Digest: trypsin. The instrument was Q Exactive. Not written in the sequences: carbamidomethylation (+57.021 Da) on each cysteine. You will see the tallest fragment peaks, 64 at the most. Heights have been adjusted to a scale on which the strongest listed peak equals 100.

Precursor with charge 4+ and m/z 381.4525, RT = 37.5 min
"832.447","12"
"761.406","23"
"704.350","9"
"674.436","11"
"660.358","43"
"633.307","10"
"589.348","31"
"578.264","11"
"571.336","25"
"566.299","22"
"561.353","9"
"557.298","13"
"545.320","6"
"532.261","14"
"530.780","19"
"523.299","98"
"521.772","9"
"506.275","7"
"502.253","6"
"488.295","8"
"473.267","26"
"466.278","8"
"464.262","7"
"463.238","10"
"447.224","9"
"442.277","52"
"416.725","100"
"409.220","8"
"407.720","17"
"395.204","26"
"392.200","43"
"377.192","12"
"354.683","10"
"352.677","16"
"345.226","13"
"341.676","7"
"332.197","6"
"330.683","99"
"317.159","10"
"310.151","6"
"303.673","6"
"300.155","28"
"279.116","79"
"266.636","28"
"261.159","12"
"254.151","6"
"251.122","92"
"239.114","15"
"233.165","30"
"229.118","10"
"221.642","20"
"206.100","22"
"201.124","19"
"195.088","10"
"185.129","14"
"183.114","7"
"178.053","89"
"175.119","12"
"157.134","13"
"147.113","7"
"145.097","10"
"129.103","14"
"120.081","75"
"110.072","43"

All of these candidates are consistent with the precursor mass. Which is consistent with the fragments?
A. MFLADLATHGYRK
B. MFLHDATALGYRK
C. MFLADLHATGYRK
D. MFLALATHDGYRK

Choose A, MFLADLATHGYRK.

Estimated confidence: high, 99%
Explained peaks: 147.113 y1; 466.278 y3; 523.299 y4; 660.358 y5; 330.683 y5 2+; 761.406 y6; 832.447 y7; 416.725 y7 2+; 473.267 y8 2+; 530.780 y9 2+; 566.299 y10 2+; 279.116 b2; 392.200 b3; 463.238 b4; 578.264 b5; 129.103 y1-H2O; 506.275 y4-NH3; 407.720 y7-H2O 2+; 464.262 y8-H2O 2+; 521.772 y9-H2O 2+; 557.298 y10-H2O 2+; 251.122 a2; 377.192 precursor-NH3 4+; 157.134 internal LA-CO; 185.129 internal LA; 195.088 internal HG; 201.124 internal DL-CO; 229.118 internal DL; 233.165 internal FL-CO; 239.114 internal TH; 261.159 internal FL; 300.155 internal LAD; 310.151 internal ATH; 332.197 internal FLA; 447.224 internal FLAD; 110.072 imm(H); 120.081 imm(F)